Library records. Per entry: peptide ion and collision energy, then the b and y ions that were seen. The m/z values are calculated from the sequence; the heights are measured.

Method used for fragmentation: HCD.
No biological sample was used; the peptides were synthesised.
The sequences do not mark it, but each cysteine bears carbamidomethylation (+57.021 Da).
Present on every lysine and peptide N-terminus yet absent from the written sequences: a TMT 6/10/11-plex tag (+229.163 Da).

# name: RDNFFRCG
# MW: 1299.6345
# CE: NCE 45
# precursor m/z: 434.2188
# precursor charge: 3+
m/z	Abundance	Annotation
800.35	23	y6
762.41	23	b4
686.31	29	y5
615.34	25	b3
539.24	100	y4
455.24	21	b5++
392.17	72	y3
381.71	45	b4++
308.17	62	b3++
251.15	69	b2++
236.07	76	y2
193.64	49	b1++
//

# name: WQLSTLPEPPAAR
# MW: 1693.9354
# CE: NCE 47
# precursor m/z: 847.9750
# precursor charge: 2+
m/z	Abundance	Annotation
1038.56	1	y10
958.56	3	b6
850.48	2	y8
845.47	10	b5
744.42	15	b4
737.39	6	y7
657.39	15	b3
640.34	1	y6
544.31	51	b2
511.30	100	y5
476.27	2	y9++
416.25	58	b1
414.25	16	y4
317.19	4	y3
246.16	8	y2
175.12	61	y1
//

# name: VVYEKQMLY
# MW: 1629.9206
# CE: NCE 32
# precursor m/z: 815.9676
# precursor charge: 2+
m/z	Abundance	Annotation
1302.70	52	y8
1205.73	3	b6
1203.63	37	y7
1077.67	4	b5
1040.56	15	y6
911.52	23	y5
725.43	97	b8++
720.41	25	b4
668.89	100	b7++
603.37	65	b6++
591.37	10	b3
539.34	18	b5++
428.31	28	b2
329.24	46	b1
295.17	2	y2
//

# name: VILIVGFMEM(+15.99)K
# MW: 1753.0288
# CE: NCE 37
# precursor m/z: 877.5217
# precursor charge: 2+
m/z	Abundance	Annotation
1231.73	9	b9
1199.64	6	y8
1102.69	9	b8
1086.55	13	y7
987.48	18	y6
971.65	17	b7
824.58	14	b6
767.56	43	b5
668.49	79	b4
652.35	5	y3
555.41	100	b3
442.32	87	b2
376.28	47	y1
329.24	87	b1
//

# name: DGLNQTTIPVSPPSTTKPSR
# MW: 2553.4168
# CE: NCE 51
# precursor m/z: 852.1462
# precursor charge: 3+
m/z	Abundance	Annotation
1286.73	1	y10
1199.69	3	y9
1102.64	5	y8
1005.59	2	y7
959.50	5	b7
918.56	2	y6
858.45	12	b6
817.51	2	y5
757.40	30	b5
716.46	7	y4
629.35	79	b4
600.35	2	y9++
551.82	4	y8++
515.30	80	b3
402.22	100	b2
359.20	14	y3
345.20	45	b1
262.15	1	y2
175.12	17	y1
//

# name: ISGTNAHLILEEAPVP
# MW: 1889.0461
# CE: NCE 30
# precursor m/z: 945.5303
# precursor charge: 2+
m/z	Abundance	Annotation
1507.83	7	b12
1378.79	6	b11
1249.75	6	b10
1136.66	14	b9
1023.58	12	b8
910.49	12	b7
888.00	16	b15++
838.46	17	b14++
789.94	100	b13++
773.44	12	b6
754.42	80	b12++
702.40	3	b5
689.90	46	b11++
625.38	40	b10++
568.83	68	b9++
512.29	74	b8++
383.23	4	y4
312.19	12	y3
116.07	5	y1
//

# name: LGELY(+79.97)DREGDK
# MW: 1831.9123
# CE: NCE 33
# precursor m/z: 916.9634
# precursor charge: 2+
m/z	Abundance	Annotation
1490.67	8	y10
1457.65	35	b10
1304.61	4	y8
1285.60	4	b8
1191.52	3	y7
1156.56	2	b7
1000.46	24	b6
948.49	4	y6
885.43	9	b5
833.47	36	y5
745.84	12	y10++
729.33	45	b10++
677.37	7	y4
652.81	5	y8++
642.40	5	b4
548.32	11	y3
529.32	19	b3
491.30	4	y2
400.28	5	b2
376.28	100	y1
343.25	19	b1
//

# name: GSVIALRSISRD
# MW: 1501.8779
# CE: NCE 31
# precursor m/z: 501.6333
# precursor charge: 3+
m/z	Abundance	Annotation
770.50	6	b6
657.41	52	b5
608.85	8	y11++
607.38	29	b10++
586.38	58	b4
577.29	61	y5
563.86	26	b9++
507.32	18	b8++
490.26	15	y4
473.29	100	b3
463.80	44	b7++
423.74	6	y7++
377.18	17	y3
374.22	11	b2
290.15	6	y2
134.04	9	y1
//

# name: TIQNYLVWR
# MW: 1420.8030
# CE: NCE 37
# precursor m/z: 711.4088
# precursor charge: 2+
m/z	Abundance	Annotation
1091.60	49	y8
1061.62	48	b7
978.52	40	y7
962.55	87	b6
850.46	43	y6
849.47	100	b5
736.41	16	y5
686.40	97	b4
573.35	17	y4
572.36	44	b3
460.27	15	y3
444.30	39	b2
361.20	24	y2
331.22	61	b1
175.12	99	y1
//

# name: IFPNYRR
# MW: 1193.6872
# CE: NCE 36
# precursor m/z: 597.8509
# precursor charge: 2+
m/z	Abundance	Annotation
1020.58	33	b6
864.48	10	b5
852.45	9	y6
705.38	9	y5
701.42	13	b4
510.80	10	b6++
490.32	32	b2
426.73	3	y6++
343.25	31	b1
331.22	3	y2
175.12	100	y1
//

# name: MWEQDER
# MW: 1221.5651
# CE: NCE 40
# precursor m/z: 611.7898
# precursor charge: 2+
m/z	Abundance	Annotation
919.42	18	b5
862.37	5	y6
804.39	5	b4
676.33	14	b3
547.29	10	b2
419.19	2	y3
361.21	25	b1
304.16	100	y2
175.12	38	y1
//

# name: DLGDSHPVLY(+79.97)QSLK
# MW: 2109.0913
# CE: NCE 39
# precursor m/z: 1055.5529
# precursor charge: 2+
m/z	Abundance	Annotation
1480.78	3	y10
1393.74	1	y9
1256.69	25	y8
1163.63	5	b9
1159.63	4	y7
1060.56	10	y6
1050.54	9	b8
951.47	4	b7
947.48	10	y5
883.46	3	y13++
854.42	44	b6
826.92	1	y12++
767.86	1	b11++
717.36	40	b5
704.45	19	y4
703.83	2	b10++
630.33	100	b4
628.85	4	y8++
582.32	5	b9++
576.39	32	y3
525.77	5	b8++
515.30	13	b3
489.36	23	y2
476.24	2	b7++
458.28	18	b2
376.28	75	y1
345.20	62	b1
//

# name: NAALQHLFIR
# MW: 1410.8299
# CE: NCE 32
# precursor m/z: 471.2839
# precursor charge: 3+
m/z	Abundance	Annotation
926.56	3	y7
864.49	1	b6
813.47	16	y6
727.43	63	b5
685.41	64	y5
619.37	1	b9++
599.37	63	b4
562.82	5	b8++
548.36	77	y4
534.82	1	y9++
489.29	11	b7++
486.29	100	b3
463.78	2	y7++
435.27	54	y3
432.75	28	b6++
415.25	35	b2
407.24	2	y6++
344.21	8	b1
343.21	37	y5++
288.20	7	y2
175.12	21	y1
//

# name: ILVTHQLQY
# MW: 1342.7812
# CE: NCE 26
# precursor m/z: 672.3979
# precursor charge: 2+
m/z	Abundance	Annotation
1034.66	12	b7
1001.54	1	y8
921.57	13	b6
793.51	17	b5
789.39	2	y6
688.34	3	y5
656.45	13	b4
581.86	100	b8++
555.41	7	b3
551.28	4	y4
517.83	65	b7++
461.29	86	b6++
456.34	3	b2
423.22	4	y3
397.26	9	b5++
343.25	3	b1
310.14	8	y2
//